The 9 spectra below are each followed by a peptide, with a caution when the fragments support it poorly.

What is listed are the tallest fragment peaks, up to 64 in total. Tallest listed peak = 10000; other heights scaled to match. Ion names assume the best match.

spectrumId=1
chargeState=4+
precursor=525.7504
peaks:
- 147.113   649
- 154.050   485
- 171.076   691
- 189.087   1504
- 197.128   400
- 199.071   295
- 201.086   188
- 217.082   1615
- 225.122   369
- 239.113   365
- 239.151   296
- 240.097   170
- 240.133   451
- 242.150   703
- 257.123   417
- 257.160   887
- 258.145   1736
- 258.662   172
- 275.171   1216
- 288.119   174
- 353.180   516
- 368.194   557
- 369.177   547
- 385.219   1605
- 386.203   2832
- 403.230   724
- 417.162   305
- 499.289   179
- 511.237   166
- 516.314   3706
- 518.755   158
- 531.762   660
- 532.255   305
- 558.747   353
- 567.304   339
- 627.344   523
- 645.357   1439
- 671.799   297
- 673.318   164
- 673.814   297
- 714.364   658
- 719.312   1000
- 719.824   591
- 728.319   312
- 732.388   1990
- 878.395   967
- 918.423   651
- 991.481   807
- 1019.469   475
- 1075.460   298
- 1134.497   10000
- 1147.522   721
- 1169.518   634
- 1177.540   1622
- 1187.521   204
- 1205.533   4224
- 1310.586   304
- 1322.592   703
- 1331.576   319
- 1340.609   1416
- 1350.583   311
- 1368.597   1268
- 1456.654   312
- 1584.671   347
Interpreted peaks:
147.113  y1 +K
275.171  y2 +Q
403.230  y3 +Q
516.314  y4 +L
258.662  y4 2+
645.357  y5 +E
732.388  y6 +S
673.318  y11 2+
217.082  b2 +SE
288.119  b3 +A
417.162  b4 +E
1134.497  b10
1205.533  b11 +A
1368.597  b12 +Y
1584.671  b14 +SE
257.160  y2-H2O
258.145  y2-NH3
385.219  y3-H2O
386.203  y3-NH3
499.289  y4-NH3
627.344  y5-H2O
1456.654  y12-NH3
199.071  b2-H2O
1187.521  b11-H2O
1350.583  b12-H2O
189.087  a2
1177.540  a11
1340.609  a12
201.086  int EA
242.150  int LQ
257.123  int QQ
ID: SEAEPLQLIDAYSELQQK plus a calcium ion in place of two protons (+37.947 Da), site not determined
Confidence: fairly high

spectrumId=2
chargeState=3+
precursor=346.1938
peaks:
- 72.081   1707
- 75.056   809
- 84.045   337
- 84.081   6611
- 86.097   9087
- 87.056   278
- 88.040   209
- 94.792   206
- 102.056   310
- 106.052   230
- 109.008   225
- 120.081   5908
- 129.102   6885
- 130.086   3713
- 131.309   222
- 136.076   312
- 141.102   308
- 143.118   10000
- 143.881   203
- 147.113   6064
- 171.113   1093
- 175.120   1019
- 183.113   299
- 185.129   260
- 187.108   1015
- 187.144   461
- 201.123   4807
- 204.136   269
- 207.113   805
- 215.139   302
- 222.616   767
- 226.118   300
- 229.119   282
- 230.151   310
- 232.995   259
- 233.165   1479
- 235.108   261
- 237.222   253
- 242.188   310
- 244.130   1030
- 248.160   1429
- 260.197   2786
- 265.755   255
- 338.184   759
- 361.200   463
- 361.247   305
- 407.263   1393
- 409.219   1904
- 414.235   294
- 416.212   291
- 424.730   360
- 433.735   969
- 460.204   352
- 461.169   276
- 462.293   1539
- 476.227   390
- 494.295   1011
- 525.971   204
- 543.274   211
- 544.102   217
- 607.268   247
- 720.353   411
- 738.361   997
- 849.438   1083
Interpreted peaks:
147.113  y1 +K
260.197  y2 +I
407.263  y3 +F
204.136  y3 2+
494.295  y4 +S
738.361  y6 +DE
433.735  y7 2+ +K
171.113  b2 +GI
414.235  b4 +KD
543.274  b5 +E
129.102  y1-H2O
130.086  y1-NH3
242.188  y2-H2O
720.353  y6-H2O
849.438  y7-NH3
424.730  y7-H2O 2+
141.102  b3-H2O 2+
143.118  a2
207.113  int SF-CO
235.108  int SF
244.130  int KD
460.204  int KDES
84.045  imm(E-H2O)
84.081  imm(K-NH3)
86.097  imm(L/I)
88.040  imm(D)
102.056  imm(E)
120.081  imm(F)
ID: GIKDESFIK
Confidence: high
Molecular formula: C47H77N11O15 | Explained intensity: 72% | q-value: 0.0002

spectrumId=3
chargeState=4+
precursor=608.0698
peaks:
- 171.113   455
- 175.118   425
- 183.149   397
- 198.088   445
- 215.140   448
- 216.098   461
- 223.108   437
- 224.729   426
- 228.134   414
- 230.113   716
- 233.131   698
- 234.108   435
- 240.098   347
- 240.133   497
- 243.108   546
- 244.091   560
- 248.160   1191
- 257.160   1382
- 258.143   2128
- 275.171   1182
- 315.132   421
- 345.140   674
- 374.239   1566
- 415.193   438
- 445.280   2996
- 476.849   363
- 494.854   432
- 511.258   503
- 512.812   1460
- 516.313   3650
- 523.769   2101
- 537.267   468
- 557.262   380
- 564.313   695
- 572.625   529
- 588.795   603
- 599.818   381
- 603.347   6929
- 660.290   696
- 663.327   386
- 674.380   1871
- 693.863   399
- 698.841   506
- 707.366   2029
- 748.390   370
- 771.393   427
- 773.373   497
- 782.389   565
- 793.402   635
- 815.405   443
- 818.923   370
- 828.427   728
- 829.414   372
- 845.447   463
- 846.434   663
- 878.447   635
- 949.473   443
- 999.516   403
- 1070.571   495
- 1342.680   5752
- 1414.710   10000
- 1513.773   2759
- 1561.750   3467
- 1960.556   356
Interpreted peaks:
275.171  y2 +QK
374.239  y3 +V
445.280  y4 +A
516.313  y5 +A
603.347  y6 +S
674.380  y7 +A
846.434  y9 +GN(+0.98)
216.098  b2 +TN
415.193  b4 +QA
1342.680  b13
707.366  b14 2+ +A
878.447  b18 2+
257.160  y2-H2O
258.143  y2-NH3
771.393  y8-H2O
828.427  y9-H2O
829.414  y9-NH3
999.516  y11-NH3
198.088  b2-H2O
511.258  b5-NH3
663.327  b13-NH3 2+
698.841  b14-NH3 2+
748.390  b15-NH3 2+
171.113  int IG
228.134  int VQ
230.113  int ASA
243.108  int NQ
244.091  int AGN(+0.98)
315.132  int AGN(+0.98)A
345.140  int N(+0.98)ASA
ID: TNQAILIGHHGEAAVAGN(+0.98)ASAAVQK
Confidence: medium
Runners-up: TNQ(+0.98)AILIGHHGEAAVAGNASAAVQK (very low)
From protein: Profilin (BJF96_g202, A0A444S5Q3) | Organism: Verticillium dahliae

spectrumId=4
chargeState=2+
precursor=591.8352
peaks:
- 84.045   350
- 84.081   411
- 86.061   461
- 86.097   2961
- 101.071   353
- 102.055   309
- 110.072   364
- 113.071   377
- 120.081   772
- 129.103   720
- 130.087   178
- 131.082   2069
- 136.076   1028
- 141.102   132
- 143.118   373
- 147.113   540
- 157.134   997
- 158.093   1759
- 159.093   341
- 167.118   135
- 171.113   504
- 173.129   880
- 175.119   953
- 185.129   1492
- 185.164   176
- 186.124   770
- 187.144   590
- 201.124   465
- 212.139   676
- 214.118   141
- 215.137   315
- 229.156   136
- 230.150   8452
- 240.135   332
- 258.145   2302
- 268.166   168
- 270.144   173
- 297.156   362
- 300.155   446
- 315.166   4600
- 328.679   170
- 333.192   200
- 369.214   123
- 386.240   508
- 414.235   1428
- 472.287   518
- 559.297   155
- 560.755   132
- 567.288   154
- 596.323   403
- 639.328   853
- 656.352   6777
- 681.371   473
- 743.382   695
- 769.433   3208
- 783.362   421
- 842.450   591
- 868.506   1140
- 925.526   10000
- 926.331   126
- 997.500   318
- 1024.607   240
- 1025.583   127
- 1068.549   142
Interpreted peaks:
175.119  y1 +R
559.297  y4 +PTW
656.352  y5 +P
328.679  y5 2+
769.433  y6 +L
868.506  y7 +V
925.526  y8 +G
258.145  b2 +(+57.02)-TV
315.166  b3 +G
414.235  b4 +V
158.093  y1-NH3
639.328  y5-NH3
240.135  b2-H2O
297.156  b3-H2O
131.082  a1
230.150  a2
386.240  a4
86.097  imm(L/I)
159.093  imm(W)
ID: (+57.02)-TVGVLPPTWR
Confidence: medium

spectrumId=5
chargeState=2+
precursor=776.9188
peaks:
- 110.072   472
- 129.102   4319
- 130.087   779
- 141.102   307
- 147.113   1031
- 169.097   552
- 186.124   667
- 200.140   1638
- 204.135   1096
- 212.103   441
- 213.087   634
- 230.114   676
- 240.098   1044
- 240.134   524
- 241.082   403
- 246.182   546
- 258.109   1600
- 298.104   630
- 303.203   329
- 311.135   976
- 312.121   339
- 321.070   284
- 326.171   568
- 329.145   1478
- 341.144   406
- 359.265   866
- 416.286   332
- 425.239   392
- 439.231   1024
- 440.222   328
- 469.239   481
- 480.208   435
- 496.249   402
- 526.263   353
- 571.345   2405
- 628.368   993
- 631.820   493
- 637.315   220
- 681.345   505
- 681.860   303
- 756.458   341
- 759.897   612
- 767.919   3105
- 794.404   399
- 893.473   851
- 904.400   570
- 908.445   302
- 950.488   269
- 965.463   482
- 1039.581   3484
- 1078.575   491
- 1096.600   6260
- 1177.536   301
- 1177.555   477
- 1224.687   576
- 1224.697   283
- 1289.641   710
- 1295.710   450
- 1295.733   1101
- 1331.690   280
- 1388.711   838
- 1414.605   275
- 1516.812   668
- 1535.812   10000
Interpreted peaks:
147.113  y1 +K
246.182  y2 +V
359.265  y3 +L
571.345  y5 +PD
756.458  y6 +K(+57.02)
1096.600  y9 +PNE
1224.697  y10 +K
1295.733  y11 +A
258.109  b2 +QE
329.145  b3 +A
129.102  y1-H2O
130.087  y1-NH3
240.098  b2-H2O
241.082  b2-NH3
311.135  b3-H2O
312.121  b3-NH3
439.231  b4-H2O
965.463  b8-NH3
1177.555  b10-NH3
1289.641  b11-H2O
1388.711  b12-H2O
230.114  a2
767.919  parent-H2O 2+
200.140  int AK
212.103  int PN
213.087  int PD
326.171  int PDL
341.144  int PNE
425.239  int PDLV
469.239  int KPNE
526.263  int PNEK(+57.02)
ID: QEAKPNEK(+57.02)PDLVK
Confidence: low
Runners-up: QEAKPNEKPD(+57.02)LVK (very low)

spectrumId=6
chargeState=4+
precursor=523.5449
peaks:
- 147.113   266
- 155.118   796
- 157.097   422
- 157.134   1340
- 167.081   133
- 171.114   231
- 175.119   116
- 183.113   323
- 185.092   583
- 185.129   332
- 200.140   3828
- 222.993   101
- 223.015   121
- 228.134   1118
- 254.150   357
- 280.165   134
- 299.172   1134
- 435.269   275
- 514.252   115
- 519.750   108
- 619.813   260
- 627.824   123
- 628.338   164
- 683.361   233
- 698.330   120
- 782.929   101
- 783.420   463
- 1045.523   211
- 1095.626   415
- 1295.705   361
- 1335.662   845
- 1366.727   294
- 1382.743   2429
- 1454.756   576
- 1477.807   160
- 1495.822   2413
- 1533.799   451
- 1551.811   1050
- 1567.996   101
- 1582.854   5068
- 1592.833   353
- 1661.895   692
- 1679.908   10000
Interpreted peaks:
147.113  y1 +K
435.269  y7 2+
1095.626  y9 +PE
1295.705  y11 +AE
1382.743  y12 +S
1495.822  y13 +I
1582.854  y14 +S
1679.908  y15 +P
228.134  b2 +(+57.02)-AV
299.172  b3 +A
683.361  y12-NH3 2+
1477.807  y13-H2O
782.929  y14-H2O 2+
783.420  y14-NH3 2+
1661.895  y15-H2O
200.140  a2
157.097  int PS-CO
157.134  int AI-CO
167.081  int PS-H2O
171.114  int VA
185.092  int PS
185.129  int AI
ID: (+57.02)-AVAIPSISAEPERRPDVVK
Confidence: medium

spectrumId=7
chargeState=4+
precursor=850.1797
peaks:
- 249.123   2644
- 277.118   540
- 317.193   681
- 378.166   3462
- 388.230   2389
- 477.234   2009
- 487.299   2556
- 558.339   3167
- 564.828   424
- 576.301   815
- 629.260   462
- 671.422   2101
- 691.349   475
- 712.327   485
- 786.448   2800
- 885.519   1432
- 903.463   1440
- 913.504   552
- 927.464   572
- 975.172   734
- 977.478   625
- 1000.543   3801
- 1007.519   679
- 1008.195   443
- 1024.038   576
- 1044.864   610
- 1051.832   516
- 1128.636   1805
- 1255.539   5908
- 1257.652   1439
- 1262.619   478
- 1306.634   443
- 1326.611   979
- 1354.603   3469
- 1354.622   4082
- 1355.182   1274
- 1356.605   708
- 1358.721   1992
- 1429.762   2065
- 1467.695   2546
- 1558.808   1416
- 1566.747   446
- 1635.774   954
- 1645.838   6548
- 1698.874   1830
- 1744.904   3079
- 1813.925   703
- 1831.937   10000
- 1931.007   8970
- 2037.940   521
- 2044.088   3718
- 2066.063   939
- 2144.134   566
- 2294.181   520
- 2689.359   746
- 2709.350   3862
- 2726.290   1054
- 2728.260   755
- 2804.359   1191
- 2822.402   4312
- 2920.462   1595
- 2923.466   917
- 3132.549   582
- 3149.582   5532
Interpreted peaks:
317.193  y3 +AAR
388.230  y4 +A
487.299  y5 +V
558.339  y6 +A
671.422  y7 +I
786.448  y8 +D
885.519  y9 +V
1000.543  y10 +D
1128.636  y11 +K
1358.721  y13 +TE
1429.762  y14 +A
1558.808  y15 +E
1645.838  y16 +S
1744.904  y17 +V
1831.937  y18 +S
1931.007  y19 +V
2044.088  y20 +I
2294.181  y22 +E(+21.98)V
903.463  y26 3+
2822.402  y27 +N
1007.519  y29 3+ +VV
3149.582  y30 +E
249.123  b2 +TF
378.166  b3 +E
477.234  b4 +V
576.301  b5 +V
1255.539  b11
1354.622  b12 +V
1467.695  b13 +I
1306.634  b24 2+
1813.925  y18-H2O
3132.549  y30-NH3
1635.774  b15-H2O
1326.611  a12
277.118  int FE
ID: TFEVVNPSTEEVIVSVSEATEKDVDIAVAAAR with a sodium ion in place of a proton (+21.982 Da) (unlocalised)
Confidence: fairly high
From protein: Aldehyde dehydrogenase (BJF96_g7982, A0A2J8BVM0) | Organism: Verticillium dahliae

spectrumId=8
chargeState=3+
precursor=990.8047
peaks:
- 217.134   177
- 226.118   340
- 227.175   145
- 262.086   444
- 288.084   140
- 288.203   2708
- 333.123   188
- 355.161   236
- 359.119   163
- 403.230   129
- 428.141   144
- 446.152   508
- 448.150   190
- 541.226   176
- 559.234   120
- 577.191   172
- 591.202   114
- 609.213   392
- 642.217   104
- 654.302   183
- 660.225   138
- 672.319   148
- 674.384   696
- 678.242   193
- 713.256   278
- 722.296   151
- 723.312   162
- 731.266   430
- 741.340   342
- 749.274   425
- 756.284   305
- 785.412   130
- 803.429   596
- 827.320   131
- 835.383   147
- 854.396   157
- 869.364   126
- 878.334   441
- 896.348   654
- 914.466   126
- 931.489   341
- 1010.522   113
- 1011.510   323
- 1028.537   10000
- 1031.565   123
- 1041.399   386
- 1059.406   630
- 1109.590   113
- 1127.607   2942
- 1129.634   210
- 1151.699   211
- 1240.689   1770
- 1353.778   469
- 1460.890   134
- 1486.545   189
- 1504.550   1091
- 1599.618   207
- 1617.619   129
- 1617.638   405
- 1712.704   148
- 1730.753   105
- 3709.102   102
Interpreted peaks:
288.203  y2 +IR
403.230  y3 +D
674.384  y6 +GTL
803.429  y7 +E
931.489  y8 +Q
1028.537  y9 +P
1127.607  y10 +V
1240.689  y11 +I
1353.778  y12 +L
262.086  b2 +(+43.01)-SM
333.123  b3 +A
448.150  b4 +D
577.191  b5 +E
678.242  b6 +T
749.274  b7 +A
896.348  b8 +F
1059.406  b9 +Y
1504.550  b14
1617.638  b15 +L
785.412  y7-H2O
914.466  y8-NH3
1010.522  y9-H2O
1011.510  y9-NH3
1109.590  y10-H2O
660.225  b6-H2O
731.266  b7-H2O
878.334  b8-H2O
1041.399  b9-H2O
1486.545  b14-H2O
1599.618  b15-H2O
1712.704  b16-H2O
226.118  int PQ
227.175  int LL
288.084  int DGD
355.161  int PQE
359.119  int ADGD
ID: (+43.01)-SMADETAFYSADGDLLIVPQEGTLDIR
Confidence: fairly high
Molecular formula: C128H200N32O47S | Explained intensity: 85% | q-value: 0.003

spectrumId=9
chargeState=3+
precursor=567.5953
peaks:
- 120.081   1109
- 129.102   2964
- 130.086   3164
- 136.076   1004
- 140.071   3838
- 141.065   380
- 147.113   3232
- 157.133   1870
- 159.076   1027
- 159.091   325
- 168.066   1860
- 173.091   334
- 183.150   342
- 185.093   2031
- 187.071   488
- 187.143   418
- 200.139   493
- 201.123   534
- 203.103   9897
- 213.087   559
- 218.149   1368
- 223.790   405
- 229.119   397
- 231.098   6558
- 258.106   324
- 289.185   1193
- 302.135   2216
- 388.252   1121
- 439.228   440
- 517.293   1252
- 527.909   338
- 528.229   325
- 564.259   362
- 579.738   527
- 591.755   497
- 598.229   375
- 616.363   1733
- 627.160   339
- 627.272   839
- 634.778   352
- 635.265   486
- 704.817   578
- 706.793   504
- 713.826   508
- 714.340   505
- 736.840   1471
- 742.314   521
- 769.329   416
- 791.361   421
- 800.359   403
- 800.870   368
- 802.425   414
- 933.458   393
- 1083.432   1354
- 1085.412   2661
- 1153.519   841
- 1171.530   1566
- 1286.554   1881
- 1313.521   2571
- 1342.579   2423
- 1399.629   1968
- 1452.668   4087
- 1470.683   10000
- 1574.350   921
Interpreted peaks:
147.113  y1 +K
218.149  y2 +A
289.185  y3 +A
388.252  y4 +V
517.293  y5 +E
616.363  y6 +V
769.329  y7 +D(+37.95)
1171.530  y11
1286.554  y12 +D
1399.629  y13 +I
1470.683  y14 +A
800.359  y15 2+ +E
231.098  b2 +TE
302.135  b3 +A
1085.412  b10
1313.521  b12 +VE
129.102  y1-H2O
130.086  y1-NH3
200.139  y2-H2O
201.123  y2-NH3
1153.519  y11-H2O
634.778  y12-H2O 2+
635.265  y12-NH3 2+
1452.668  y14-H2O
791.361  y15-H2O 2+
213.087  b2-H2O
203.103  a2
229.119  int ID
ID: TEAIDTVMADVEVAAK with a calcium ion in place of two protons (+37.947 Da); the site is not settled
Confidence: fairly high
From protein: ATP-dependent RNA helicase DOB1 (BJF96_g3877, A0AA44WN79) | Organism: Verticillium dahliae

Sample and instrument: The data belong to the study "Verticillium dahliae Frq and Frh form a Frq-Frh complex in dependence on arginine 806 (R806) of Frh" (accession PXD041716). The sample comes from Verticillium dahliae JR2. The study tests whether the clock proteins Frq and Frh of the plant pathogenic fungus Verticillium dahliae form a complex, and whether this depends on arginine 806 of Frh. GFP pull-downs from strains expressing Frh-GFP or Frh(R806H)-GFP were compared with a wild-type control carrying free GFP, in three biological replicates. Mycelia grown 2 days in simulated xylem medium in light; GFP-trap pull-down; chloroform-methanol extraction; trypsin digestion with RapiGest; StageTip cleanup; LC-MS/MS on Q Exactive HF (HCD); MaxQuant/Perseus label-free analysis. The peptides result from digestion with trypsin. The mass spectrometer used for acquisition was Q Exactive HF. Where isotope peaks gave a fragment's charge, it was converted to its singly charged m/z.